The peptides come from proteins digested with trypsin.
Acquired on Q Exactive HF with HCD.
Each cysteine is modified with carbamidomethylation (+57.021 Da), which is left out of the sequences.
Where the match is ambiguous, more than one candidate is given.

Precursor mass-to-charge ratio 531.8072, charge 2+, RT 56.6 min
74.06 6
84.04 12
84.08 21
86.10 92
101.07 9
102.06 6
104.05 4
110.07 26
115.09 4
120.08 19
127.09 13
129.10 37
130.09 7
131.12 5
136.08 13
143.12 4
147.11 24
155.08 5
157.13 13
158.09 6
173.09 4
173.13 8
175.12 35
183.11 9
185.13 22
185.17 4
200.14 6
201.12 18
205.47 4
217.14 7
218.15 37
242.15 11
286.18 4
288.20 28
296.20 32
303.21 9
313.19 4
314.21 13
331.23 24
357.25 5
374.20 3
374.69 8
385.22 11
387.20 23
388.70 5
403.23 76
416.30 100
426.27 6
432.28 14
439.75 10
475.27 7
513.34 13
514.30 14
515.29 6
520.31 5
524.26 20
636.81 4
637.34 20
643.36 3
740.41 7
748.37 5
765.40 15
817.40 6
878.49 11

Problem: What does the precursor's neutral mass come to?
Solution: Subtract 1.00728 from the m/z and multiply the result by 2: 1061.600 Da.

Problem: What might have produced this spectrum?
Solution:
1. LALQLHPDR [near certain]

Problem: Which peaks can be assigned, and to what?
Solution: 84.04 immonium Q-NH3; 86.10 immonium L/I; 101.07 immonium Q; 110.07 immonium H; 157.13 a2; 158.09 y1-NH3; 175.12 y1; 185.13 b2; 313.19 int. ALQ; 374.20 y6-H2O++; 374.69 y6-NH3++; 387.20 y3; 426.27 b4; 439.75 y7++; 475.27 y8++; 524.26 y4; 637.34 y5; 748.37 y6-NH3; 765.40 y6; 878.49 y7

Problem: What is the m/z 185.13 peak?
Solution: It is b2 at m/z 185.13: the first 2 residues (LA), charge 1+.

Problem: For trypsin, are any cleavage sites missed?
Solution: No, none.

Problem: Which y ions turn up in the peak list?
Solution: y1, y3, y4, y5, y6, y7 and y8.

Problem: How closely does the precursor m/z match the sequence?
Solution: theoretical_mz=531.8064; error=+1.6 ppm.